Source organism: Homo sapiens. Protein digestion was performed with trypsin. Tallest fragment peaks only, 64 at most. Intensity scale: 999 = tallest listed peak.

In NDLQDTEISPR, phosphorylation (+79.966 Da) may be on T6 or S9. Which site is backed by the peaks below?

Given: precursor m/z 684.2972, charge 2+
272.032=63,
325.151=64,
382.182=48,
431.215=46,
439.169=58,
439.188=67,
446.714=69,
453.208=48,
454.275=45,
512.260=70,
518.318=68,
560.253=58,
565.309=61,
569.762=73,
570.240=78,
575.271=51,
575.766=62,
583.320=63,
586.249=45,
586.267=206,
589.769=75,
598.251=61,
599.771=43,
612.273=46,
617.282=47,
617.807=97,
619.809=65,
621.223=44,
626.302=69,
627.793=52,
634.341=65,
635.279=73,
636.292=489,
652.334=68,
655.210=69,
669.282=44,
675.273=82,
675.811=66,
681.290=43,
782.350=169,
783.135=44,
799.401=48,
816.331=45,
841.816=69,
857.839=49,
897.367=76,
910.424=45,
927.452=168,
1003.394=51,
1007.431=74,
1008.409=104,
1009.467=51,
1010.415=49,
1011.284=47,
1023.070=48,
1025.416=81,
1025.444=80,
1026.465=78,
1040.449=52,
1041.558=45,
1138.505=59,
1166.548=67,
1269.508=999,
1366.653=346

With the modification on S9 there is a fit to y3+ at 439.169, y5+ at 681.290 and b7+ at 816.331; with it on T6 there is not. The modification resides on S9; written in full, NDLQDTEIS(ph)PR.

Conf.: 99%
Interpreted peaks: 325.151 b3-H2O+ | 439.169 y3+ | 453.208 b4-H2O+ | 454.275 y4-H3PO4+ | 569.762 y9++ | 583.320 y5-H3PO4+ | 586.249 b5+ | 669.282 b6-H2O+ | 681.290 y5+ | 782.350 y6+ | 799.401 y7-H3PO4+ | 816.331 b7+ | 897.367 y7+ | 927.452 y8-H3PO4+ | 1007.431 y8-H2O+ | 1008.409 y8-NH3+ | 1025.416 y8+ | 1138.505 y9+